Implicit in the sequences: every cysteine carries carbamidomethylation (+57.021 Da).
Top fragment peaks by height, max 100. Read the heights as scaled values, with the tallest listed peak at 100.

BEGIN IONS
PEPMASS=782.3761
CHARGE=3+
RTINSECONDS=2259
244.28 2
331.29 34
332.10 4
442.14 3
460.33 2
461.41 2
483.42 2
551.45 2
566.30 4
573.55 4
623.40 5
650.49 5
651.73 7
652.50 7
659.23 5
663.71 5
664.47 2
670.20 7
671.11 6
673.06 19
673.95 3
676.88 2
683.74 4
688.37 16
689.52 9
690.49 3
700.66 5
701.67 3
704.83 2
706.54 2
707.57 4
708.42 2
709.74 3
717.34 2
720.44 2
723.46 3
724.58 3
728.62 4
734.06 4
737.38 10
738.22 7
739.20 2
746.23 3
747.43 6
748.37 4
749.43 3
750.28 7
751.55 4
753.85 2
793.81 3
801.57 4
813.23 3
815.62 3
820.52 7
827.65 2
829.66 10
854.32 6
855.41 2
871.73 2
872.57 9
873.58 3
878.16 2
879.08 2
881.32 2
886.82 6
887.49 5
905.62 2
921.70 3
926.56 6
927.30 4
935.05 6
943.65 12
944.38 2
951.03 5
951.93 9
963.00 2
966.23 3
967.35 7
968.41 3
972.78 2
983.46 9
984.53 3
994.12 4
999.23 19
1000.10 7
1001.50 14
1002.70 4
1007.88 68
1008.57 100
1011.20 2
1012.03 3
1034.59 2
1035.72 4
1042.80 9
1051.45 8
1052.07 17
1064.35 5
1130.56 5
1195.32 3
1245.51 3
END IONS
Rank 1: GFCRADLFYDVEALDLESPK
Confidence: very strong
Modifications: only the fixed ones | Chemical formula: C105H157N25O34S | Backbone bonds with an ion: 9 of 19 | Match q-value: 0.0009 | Precursor neutral mass: 2344.106 Da | Termini: one end was not made by the enzyme
Fragment matches:
244.28  y2
331.29  y3
460.33  y4
688.37  y6
801.57  y7
872.57  y8
1001.50  y9
1130.56  b9
1245.51  b10
673.06  b11^2
737.38  b12^2
829.66  b14^2
943.65  b16^2
1007.88  b17^2
1051.45  b18^2
983.46  y9-18
999.23  b17-18^2
1042.80  b18-18^2
689.52  y6 iso1
873.58  y8 iso1

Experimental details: Source species: Homo sapiens. Conditions of this sample: material: plasma; extract: pull-down eluate, SDS-PAGE gel band, trypsin and chymotrypsin in-gel digest; fraction: gel spot 36. Proteins were digested with trypsin. Instrument used: LTQ Orbitrap. Fragmentation used: CID. Fragment m/z values are accurate only to about 0.5.